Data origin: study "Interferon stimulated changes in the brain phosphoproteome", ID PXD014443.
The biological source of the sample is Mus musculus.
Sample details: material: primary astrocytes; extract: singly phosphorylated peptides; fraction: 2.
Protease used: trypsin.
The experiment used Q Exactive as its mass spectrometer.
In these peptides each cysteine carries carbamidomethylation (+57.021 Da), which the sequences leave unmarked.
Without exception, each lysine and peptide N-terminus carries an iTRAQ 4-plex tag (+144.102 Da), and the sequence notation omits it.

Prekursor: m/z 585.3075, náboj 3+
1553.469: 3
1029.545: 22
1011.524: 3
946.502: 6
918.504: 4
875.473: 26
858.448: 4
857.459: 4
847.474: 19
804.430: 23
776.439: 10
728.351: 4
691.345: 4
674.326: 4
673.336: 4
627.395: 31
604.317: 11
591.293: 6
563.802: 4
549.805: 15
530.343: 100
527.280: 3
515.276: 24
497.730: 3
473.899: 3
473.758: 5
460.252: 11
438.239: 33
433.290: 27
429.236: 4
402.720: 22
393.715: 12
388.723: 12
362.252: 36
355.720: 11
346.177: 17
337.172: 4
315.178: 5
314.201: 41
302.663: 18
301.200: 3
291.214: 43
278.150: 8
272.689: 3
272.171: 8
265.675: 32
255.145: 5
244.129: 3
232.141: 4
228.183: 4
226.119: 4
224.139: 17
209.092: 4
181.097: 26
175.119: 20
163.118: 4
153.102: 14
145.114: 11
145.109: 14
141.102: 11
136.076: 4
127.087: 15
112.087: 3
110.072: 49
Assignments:
- y1, 291.214
- y2, 362.252
- y3, 433.290
- y4, 530.343
- y4(2+), 265.675
- y5, 627.395
- y5(2+), 314.201
- b1, 232.141
- b4, 604.317
- b4(2+), 302.663
- b5, 691.345
- b5(2+), 346.177
- b6, 804.430
- b6(2+), 402.720
- b7, 875.473
- b7(2+), 438.239
- b8, 946.502
- b8(2+), 473.758
- y6-H3PO4(2+), 355.720
- b5-H2O, 673.336
- b5-NH3, 674.326
- b5-H2O(2+), 337.172
- b6-H2O(2+), 393.715
- b7-H2O, 857.459
- b7-NH3, 858.448
- b7-H2O(2+), 429.236
- b9-H3PO4, 1029.545
- b9-H3PO4(2+), 515.276
- b10-H3PO4(2+), 563.802
- a6, 776.439
- a7, 847.474
- Imm-R-NH3, 112.087
- whole tag, 145.109
Proposed peptide: SRTDSLAAT(ph)PPAAK, 0.99
Mods: phosphorylation on T9
Monoisotopic mass: 1752.9015 Da
Error: -0.5 ppm
Explained intensity: 68%
Cleavages seen: 11 of 13
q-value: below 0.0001
Measured neutral mass: 1752.901 Da
Order not fixed by the main ion series: R2-D4